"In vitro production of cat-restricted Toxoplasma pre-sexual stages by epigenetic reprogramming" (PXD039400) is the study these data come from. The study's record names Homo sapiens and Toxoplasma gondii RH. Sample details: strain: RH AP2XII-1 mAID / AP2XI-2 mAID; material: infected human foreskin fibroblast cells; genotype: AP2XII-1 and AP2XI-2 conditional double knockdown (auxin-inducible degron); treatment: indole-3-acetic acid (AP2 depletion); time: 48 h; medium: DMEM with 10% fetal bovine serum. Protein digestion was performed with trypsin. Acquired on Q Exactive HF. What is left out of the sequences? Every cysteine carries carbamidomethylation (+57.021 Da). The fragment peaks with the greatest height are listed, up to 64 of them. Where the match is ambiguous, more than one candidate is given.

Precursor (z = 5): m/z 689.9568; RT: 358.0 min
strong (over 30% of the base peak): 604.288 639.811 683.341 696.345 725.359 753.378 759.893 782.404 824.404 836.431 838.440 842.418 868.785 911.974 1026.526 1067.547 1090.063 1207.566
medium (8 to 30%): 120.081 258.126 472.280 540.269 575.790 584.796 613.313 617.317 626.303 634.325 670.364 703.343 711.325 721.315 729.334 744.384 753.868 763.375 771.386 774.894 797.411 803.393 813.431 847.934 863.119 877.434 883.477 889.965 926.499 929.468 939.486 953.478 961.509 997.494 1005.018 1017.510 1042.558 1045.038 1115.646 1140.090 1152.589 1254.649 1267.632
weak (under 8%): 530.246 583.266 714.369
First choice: unidentified
Precursor neutral mass: 3444.748 Da